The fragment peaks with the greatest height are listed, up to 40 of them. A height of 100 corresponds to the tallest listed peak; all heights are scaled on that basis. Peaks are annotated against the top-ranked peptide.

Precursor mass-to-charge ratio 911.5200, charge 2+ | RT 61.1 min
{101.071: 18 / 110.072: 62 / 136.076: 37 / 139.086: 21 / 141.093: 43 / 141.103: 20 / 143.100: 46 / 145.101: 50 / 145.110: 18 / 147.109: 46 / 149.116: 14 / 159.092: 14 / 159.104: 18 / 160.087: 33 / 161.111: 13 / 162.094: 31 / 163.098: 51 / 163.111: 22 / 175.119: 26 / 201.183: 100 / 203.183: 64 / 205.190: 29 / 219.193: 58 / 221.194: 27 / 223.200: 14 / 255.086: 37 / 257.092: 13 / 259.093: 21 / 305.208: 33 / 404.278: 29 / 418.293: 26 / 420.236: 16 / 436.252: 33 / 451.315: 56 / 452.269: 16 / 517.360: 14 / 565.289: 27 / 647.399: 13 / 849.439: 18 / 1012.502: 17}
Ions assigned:
451.32	y1
136.08	imm(Y)
305.21	intact tag
436.25	b1
565.29	b2
101.07	imm(Q)
849.44	b5
1012.50	b6
Ranked matches:
1. (+304.21)-MEVGQYIFVK(+304.21)	99%
Mods: an iTRAQ 8-plex tag on the N-terminus and an iTRAQ 8-plex tag on K10
Theoretical neutral mass: 1821.0320 Da
Mass error: -3.6 ppm
Matched intensity: 19%
Backbone bonds with an ion: 5 of 9
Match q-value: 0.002
Precursor neutral mass: 1821.025 Da

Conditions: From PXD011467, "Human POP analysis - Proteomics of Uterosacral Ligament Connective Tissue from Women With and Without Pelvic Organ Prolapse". Species: Homo sapiens. Sample details: material: uterosacral ligament connective tissue. Protein digestion was performed with trypsin. Instrument = Q Exactive.